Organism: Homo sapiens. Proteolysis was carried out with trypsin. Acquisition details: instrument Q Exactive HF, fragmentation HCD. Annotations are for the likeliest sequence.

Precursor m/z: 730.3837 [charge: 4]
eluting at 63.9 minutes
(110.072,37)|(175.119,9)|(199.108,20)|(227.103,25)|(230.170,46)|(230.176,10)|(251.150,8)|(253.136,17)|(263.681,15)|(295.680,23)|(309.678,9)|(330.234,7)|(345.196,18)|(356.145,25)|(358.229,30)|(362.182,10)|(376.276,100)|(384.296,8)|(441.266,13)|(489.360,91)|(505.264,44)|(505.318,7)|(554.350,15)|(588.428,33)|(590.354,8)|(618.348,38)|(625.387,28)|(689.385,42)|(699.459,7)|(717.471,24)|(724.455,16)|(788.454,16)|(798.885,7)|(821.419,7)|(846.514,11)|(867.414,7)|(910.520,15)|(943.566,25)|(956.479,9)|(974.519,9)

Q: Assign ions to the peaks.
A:
mz,ion
376.276,y1
489.360,y2
588.428,y3
717.471,y4
846.514,y5
943.566,y6
358.229,b1
505.264,b2
618.348,b3
689.385,b4
788.454,b5
974.519,b7
798.885,b12++
867.414,b13++
699.459,y4-H2O
441.266,b2-CH4SO
554.350,b3-CH4SO
625.387,b4-CH4SO
724.455,b5-CH4SO
910.520,b7-CH4SO
330.234,a1
590.354,a3
199.108,internal-EP-CO
227.103,internal-EP
251.150,internal-HL
356.145,internal-EPE
110.072,immonium H
230.170,whole tag

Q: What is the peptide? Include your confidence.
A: [+229.1629]-QM[+15.9949]IAVADENQNHHLEPEEVLK[+229.1629]
Confidence: 99%

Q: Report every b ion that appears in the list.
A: b1, b2, b3, b4, b5, b7, b12 and b13.

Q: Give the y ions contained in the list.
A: y1, y2, y3, y4, y5 and y6.

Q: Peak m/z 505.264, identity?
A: At m/z 505.264 the ion is b2, which denotes the first 2 residues (QM), charge 1+.

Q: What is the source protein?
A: 45 kDa calcium-binding protein (SDF4, Q9BRK5), residues 321 to 341.